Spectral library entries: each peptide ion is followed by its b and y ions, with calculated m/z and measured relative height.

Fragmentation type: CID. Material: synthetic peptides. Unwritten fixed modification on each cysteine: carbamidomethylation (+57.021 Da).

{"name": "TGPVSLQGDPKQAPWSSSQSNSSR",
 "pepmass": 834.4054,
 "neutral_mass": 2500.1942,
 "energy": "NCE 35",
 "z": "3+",
 "mz_values": [355.198, 442.230, 463.226, 550.258, 555.314, 604.817, 611.776, 640.336, 647.295, 678.317, 683.372, 688.862, 711.324, 740.394, 765.349, 775.371, 781.902, 823.898, 825.418, 852.381, 855.421, 881.411, 909.922, 912.450, 939.413, 973.951, 976.479, 1019.995, 1030.493, 1074.009, 1077.016, 1080.568, 1123.543, 1125.492, 1172.070, 1208.627, 1222.545, 1279.664, 1293.582],
 "intensity_values": [40, 20, 20, 60, 50, 20, 350, 100, 60, 50, 70, 20, 20, 20, 90, 60, 430, 999, 310, 120, 260, 50, 340, 30, 150, 290, 40, 20, 220, 470, 20, 20, 50, 40, 10, 30, 200, 130, 30],
 "label": ["b4", "b5", "y4", "y5", "b6", "b12++", "y11++", "b13++", "y12++", "y6", "b7", "b14++", "y13++", "b8", "y7", "y14++", "b15++", "y15++", "b16++", "y8", "b9", "y16++", "y17++", "b18++", "y9", "y18++", "b19++", "b20++", "y19++", "y20++", "b21++", "b11", "y21++", "y10", "y22++", "b12", "y11", "b13", "y12"]}

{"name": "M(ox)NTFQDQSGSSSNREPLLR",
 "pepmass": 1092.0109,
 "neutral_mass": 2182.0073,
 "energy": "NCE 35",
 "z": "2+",
 "mz_values": [498.340, 715.871, 961.472, 968.378, 1430.735, 1685.682],
 "intensity_values": [300, 999, 100, 100, 200, 100],
 "label": ["y4", "y13++", "y17++", "b8", "y13", "b15"]}

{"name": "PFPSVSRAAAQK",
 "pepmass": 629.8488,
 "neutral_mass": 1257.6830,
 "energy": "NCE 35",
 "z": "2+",
 "mz_values": [245.128, 275.171, 346.208, 386.211, 415.746, 417.246, 457.248, 488.283, 507.788, 556.796, 581.322, 615.314, 644.384, 731.416, 771.415, 830.484, 842.452, 913.489, 917.516, 984.526, 1014.569, 1112.585],
 "intensity_values": [40, 10, 30, 10, 10, 10, 10, 20, 999, 40, 110, 30, 10, 40, 20, 20, 10, 40, 20, 50, 290, 40],
 "label": ["b2", "y2", "y3", "b7++", "y8++", "y4", "b9++", "y5", "y10++", "b11++", "y11++", "b6", "y6", "y7", "b7", "y8", "b8", "b9", "y9", "b10", "y10", "b11"]}

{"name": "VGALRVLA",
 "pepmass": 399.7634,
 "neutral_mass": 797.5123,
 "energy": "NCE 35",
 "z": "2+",
 "mz_values": [157.097, 203.139, 228.134, 286.200, 298.698, 302.207, 321.719, 341.218, 350.229, 355.240, 458.309, 497.319, 571.393, 596.388, 642.430, 699.451, 709.472],
 "intensity_values": [130, 60, 90, 10, 40, 40, 100, 999, 20, 490, 140, 170, 170, 210, 300, 300, 100],
 "label": ["b2", "y2", "b3", "y5++", "b6++", "y3", "y6++", "b4", "y7++", "b7++", "y4", "b5", "y5", "b6", "y6", "y7", "b7"]}

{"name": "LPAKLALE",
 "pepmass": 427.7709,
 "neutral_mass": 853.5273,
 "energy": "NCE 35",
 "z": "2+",
 "mz_values": [148.060, 211.144, 261.145, 354.244, 371.229, 410.276, 573.361, 594.397, 644.398, 707.481, 741.451],
 "intensity_values": [40, 40, 20, 40, 999, 30, 20, 40, 170, 100, 110],
 "label": ["y1", "b2", "y2", "b7++", "y7++", "b4", "y5", "b6", "y6", "b7", "y7"]}

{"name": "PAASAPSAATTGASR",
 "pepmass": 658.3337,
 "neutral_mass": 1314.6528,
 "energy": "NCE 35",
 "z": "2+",
 "mz_values": [240.134, 327.166, 390.210, 398.203, 459.736, 491.257, 495.256, 574.289, 592.305, 609.807, 734.379, 821.411, 918.464, 989.501, 1076.533, 1147.570],
 "intensity_values": [50, 40, 20, 150, 30, 30, 20, 10, 50, 20, 30, 30, 999, 100, 80, 70],
 "label": ["b3", "b4", "y4", "b5", "y10++", "y5", "b6", "y13++", "y6", "y14++", "y8", "y9", "y10", "y11", "y12", "y13"]}

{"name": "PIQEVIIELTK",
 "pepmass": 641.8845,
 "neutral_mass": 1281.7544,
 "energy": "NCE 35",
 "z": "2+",
 "mz_values": [211.144, 248.160, 339.203, 358.731, 361.245, 468.245, 472.787, 490.287, 536.816, 567.314, 593.358, 603.371, 680.398, 716.455, 793.482, 815.524, 922.524, 944.566, 1035.609, 1072.625, 1136.656, 1185.709],
 "intensity_values": [120, 50, 210, 20, 80, 220, 50, 250, 60, 290, 50, 350, 220, 559, 100, 330, 100, 509, 40, 999, 40, 70],
 "label": ["b2", "y2", "b3", "y6++", "y3", "b4", "y8++", "y4", "y9++", "b5", "y10++", "y5", "b6", "y6", "b7", "y7", "b8", "y8", "b9", "y9", "b10", "y10"]}

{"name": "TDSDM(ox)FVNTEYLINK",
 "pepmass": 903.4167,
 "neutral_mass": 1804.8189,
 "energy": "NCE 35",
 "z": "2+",
 "mz_values": [261.156, 374.240, 419.141, 487.324, 566.176, 650.387, 694.350, 713.245, 751.863, 779.430, 795.379, 812.313, 852.893, 880.477, 926.356, 994.520, 1027.404, 1093.589, 1156.446, 1240.657, 1319.510, 1387.693, 1432.594, 1502.720, 1545.678, 1589.752, 1659.721],
 "intensity_values": [90, 150, 30, 210, 50, 300, 30, 120, 20, 170, 220, 350, 20, 250, 70, 999, 70, 539, 110, 380, 120, 130, 190, 40, 270, 20, 40],
 "label": ["y2", "y3", "b4", "y4", "b5", "y5", "y11++", "b6", "y12++", "y6", "y13++", "b7", "y14++", "y7", "b8", "y8", "b9", "y9", "b10", "y10", "b11", "y11", "b12", "y12", "b13", "y13", "b14"]}

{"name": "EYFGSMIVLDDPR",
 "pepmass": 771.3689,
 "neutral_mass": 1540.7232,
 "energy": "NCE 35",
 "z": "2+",
 "mz_values": [272.172, 293.113, 357.693, 387.199, 440.182, 497.203, 502.226, 523.271, 551.782, 584.235, 615.310, 625.316, 706.848, 714.378, 715.276, 827.462, 828.360, 927.428, 958.503, 1040.512, 1045.535, 1102.556, 1155.539, 1249.625, 1270.566],
 "intensity_values": [709, 40, 20, 130, 40, 30, 290, 10, 10, 50, 869, 230, 40, 999, 430, 519, 410, 300, 240, 240, 120, 260, 180, 140, 519],
 "label": ["y2", "b2", "y6++", "y3", "b3", "b4", "y4", "y9++", "y10++", "b5", "y5", "y11++", "y12++", "y6", "b6", "y7", "b7", "b8", "y8", "b9", "y9", "y10", "b10", "y11", "b11"]}

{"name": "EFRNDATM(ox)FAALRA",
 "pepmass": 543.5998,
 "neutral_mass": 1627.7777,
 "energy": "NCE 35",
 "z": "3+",
 "mz_values": [215.642, 246.156, 251.161, 277.118, 324.695, 331.648, 359.240, 367.167, 398.213, 417.691, 430.277, 433.219, 448.737, 484.255, 491.208, 501.314, 547.262, 564.743, 598.790, 600.261, 635.780, 648.383, 662.289, 676.841, 692.322, 733.326, 750.375, 770.372, 795.418, 834.374, 896.466, 981.409],
 "intensity_values": [27, 122, 40, 27, 189, 40, 311, 40, 459, 81, 999, 40, 378, 135, 419, 837, 40, 324, 27, 297, 202, 864, 40, 95, 108, 95, 27, 162, 122, 122, 40, 68],
 "label": ["y4++", "y2", "y5++", "b2", "y6++", "b5++", "y3", "b6++", "y7++", "b7++", "y4", "b3", "y8++", "y9++", "b8++", "y5", "b4", "b9++", "y11++", "b10++", "b11++", "y6", "b5", "y12++", "b12++", "b6", "y13++", "b13++", "y7", "b7", "y8", "b8"]}

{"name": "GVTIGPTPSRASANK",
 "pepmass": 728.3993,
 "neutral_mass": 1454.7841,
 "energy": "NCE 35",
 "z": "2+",
 "mz_values": [258.145, 261.156, 332.193, 371.229, 415.728, 419.225, 428.250, 466.251, 490.262, 514.778, 525.303, 543.289, 562.807, 598.325, 599.831, 626.351, 646.363, 650.354, 655.347, 699.889, 810.436, 830.448, 931.496, 966.537, 1028.548, 1037.574, 1085.570, 1124.606, 1195.643, 1198.654, 1299.702, 1309.686],
 "intensity_values": [160, 50, 30, 40, 70, 60, 60, 20, 50, 270, 70, 709, 10, 20, 430, 40, 80, 609, 50, 30, 10, 420, 60, 80, 999, 80, 979, 80, 160, 90, 40, 110],
 "label": ["b3", "y2", "y3", "b4", "y8++", "y4", "b5", "y9++", "y5", "y10++", "b6", "y11++", "b12++", "b13++", "y12++", "b7", "y6", "y13++", "b14++", "y14++", "b9", "y8", "y9", "b10", "y10", "b11", "y11", "b12", "b13", "y12", "y13", "b14"]}

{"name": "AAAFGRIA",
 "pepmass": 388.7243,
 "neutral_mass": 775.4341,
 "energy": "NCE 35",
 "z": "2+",
 "mz_values": [143.081, 203.139, 214.119, 282.169, 287.658, 317.687, 344.200, 353.206, 359.240, 361.187, 416.262, 418.208, 563.330, 574.310, 634.367, 687.394, 705.404],
 "intensity_values": [350, 20, 350, 30, 10, 889, 130, 60, 40, 380, 929, 20, 849, 60, 999, 70, 20],
 "label": ["b2", "y2", "b3", "y5++", "b6++", "y6++", "b7++", "y7++", "y3", "b4", "y4", "b5", "y5", "b6", "y6", "b7", "y7"]}